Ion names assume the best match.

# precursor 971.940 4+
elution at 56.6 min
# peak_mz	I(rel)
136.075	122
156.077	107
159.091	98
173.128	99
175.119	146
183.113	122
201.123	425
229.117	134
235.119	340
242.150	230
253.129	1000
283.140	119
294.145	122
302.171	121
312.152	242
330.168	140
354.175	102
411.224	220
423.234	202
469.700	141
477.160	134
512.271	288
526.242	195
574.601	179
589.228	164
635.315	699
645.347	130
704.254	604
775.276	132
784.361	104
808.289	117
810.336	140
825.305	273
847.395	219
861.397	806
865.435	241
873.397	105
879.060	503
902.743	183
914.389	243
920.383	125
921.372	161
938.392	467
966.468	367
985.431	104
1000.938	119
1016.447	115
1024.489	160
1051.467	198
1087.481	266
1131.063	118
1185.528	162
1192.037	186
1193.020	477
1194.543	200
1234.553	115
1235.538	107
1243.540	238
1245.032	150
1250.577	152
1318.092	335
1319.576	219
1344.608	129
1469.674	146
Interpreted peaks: Y immonium 136.075 | y1 156.077 | y2-H2O 235.119 | LQ internal 242.150 | y2 253.129 | QAPG internal 354.175 | y4 423.234 | b4-NH3 477.160 | y18(3+) 574.601 | PGSSME internal 589.228 | y6 635.315 | y16(2+) 784.361 | b7-NH3 808.289 | b7 825.305 | y8 847.395 | y18(2+) 861.397 | y27(3+) 879.060 | y28(3+) 902.743 | b8-H2O 920.383 | b8-NH3 921.372 | b8 938.392 | y20(2+) 966.468 | b9 1051.467 | b11 1250.577 | y27(2+) 1318.092 | y28-H2O(2+) 1344.608
Candidate peptides:
#1 QSDYMEALLQAPGSSMEDPLPGPGSPSHSAPDPDGLPH - 90%
Formula: C166H250N44O60S2
Theoretical neutral mass: 3883.7305 Da
Backbone bonds with an ion: 13 of 37
Protein's organism: Homo sapiens
Neutral mass: 3883.731 Da
Residues whose order the peaks leave open: Q1-A7, P12-D18, P19-L20, P21-G22, P23-A30, P31-D32, P33-D34, G35-L36

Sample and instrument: The specimen is from Homo sapiens. The fragments were produced by HCD.